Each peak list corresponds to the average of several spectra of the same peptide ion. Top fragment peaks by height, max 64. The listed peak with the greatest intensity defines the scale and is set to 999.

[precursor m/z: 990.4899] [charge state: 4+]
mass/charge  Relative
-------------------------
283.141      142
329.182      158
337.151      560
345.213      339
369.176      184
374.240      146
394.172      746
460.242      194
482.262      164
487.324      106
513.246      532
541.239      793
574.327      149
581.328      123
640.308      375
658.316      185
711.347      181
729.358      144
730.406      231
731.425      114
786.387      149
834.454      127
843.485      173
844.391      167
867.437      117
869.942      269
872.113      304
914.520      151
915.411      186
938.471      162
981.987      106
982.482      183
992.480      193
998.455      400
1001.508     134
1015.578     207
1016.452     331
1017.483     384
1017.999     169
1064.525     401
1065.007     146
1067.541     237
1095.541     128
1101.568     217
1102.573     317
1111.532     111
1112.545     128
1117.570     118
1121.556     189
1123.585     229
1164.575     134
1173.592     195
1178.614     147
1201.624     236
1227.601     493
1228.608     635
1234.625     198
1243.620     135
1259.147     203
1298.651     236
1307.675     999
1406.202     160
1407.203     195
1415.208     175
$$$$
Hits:
* EPQGFVADATIN(deam)TPN(deam)GVLVASGKHEDMYTAINELINK 99%
Formula: C173H272N44O60S | Protein's organism: Escherichia coli | Order not shown by the fragments: E1-V6, I11-T13, G16-V17, L18-V19, G22-M27, N32-E33, I35-K37
Annotated peaks: 374.240 -> y3, 487.324 -> y4, 730.406 -> y6, 843.485 -> y7, 914.520 -> y8, 1015.578 -> y9, 1178.614 -> y10, 938.471 -> y16²⁺, 981.987 -> y17²⁺, 1017.483 -> y18²⁺, 1123.585 -> y20²⁺, 1201.624 -> y22²⁺, 1259.147 -> y23²⁺, 1307.675 -> y24²⁺, 872.113 -> y24³⁺, 658.316 -> b6, 729.358 -> b7, 844.391 -> b8, 915.411 -> b9, 1016.452 -> b10, 581.328 -> y10-NH3²⁺, 1164.575 -> y21-NH3²⁺, 1298.651 -> y24-H2O²⁺, 1407.203 -> y26-NH3²⁺, 337.151 -> b3-H2O, 394.172 -> b4-H2O, 541.239 -> b5-H2O, 640.308 -> b6-H2O, 711.347 -> b7-H2O, 998.455 -> b10-H2O, 1111.532 -> b11-H2O, 1112.545 -> b11-NH3, 283.141 -> internal-PQG, 369.176 -> internal-PN(deam)GV, 482.262 -> internal-PN(deam)GVL, 982.482 -> y17²⁺+i, 1017.999 -> y18²⁺+i

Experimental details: The sample was sourced from Escherichia coli. Method used for fragmentation: HCD.